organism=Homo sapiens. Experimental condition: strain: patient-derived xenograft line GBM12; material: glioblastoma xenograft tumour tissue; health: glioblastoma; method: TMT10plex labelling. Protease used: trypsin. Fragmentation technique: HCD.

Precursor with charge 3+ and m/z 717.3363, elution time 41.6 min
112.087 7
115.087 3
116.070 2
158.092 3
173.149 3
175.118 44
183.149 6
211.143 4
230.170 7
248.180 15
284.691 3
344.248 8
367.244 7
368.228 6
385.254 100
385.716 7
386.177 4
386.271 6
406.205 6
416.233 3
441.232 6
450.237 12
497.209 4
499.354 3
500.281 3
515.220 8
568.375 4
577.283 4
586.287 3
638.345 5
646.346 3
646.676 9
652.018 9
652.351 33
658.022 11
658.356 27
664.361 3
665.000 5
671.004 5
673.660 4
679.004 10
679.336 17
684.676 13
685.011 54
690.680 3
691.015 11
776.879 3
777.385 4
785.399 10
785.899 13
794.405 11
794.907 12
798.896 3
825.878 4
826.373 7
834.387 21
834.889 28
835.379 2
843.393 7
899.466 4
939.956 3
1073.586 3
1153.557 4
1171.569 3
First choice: (tmt)-RIS(ph)Y(ph)VQDENRDPIR (confidence 99%)
Mods: a TMT 6/10/11-plex tag on the N-terminus, phosphorylation on S3 and phosphorylation on Y4; Calculated mass: 2148.9921 Da; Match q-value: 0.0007; From protein: Inner centromere protein (INCENP, Q9NQS7); Protein positions: 70-83
Explained peaks:
- y1, 175.118
- y3, 385.254
- y4, 500.281
- y6^2+, 385.716
- y7, 899.466
- y7^2+, 450.237
- b1, 386.271
- b2, 499.354
- y1-NH3, 158.092
- y3-H2O, 367.244
- y3-NH3, 368.228
- y7-H2O^2+, 441.232
- b3-H3PO4, 568.375
- b3-H3PO4^2+, 284.691
- b4-H3PO4^2+, 406.205
- b7-H3PO4, 1153.557
- b7-H3PO4^2+, 577.283
- b10-H3PO4^2+, 776.879
- b11-H3PO4^2+, 834.387
- parent-H3PO4^3+, 684.676
- int. NRD, 386.177
- int. DENR, 515.220
- immonium R-NH3, 112.087
- tag ion, 230.170
- b10-H3PO4^2+ iso1, 777.385
- b11-H3PO4^2+ iso1, 834.889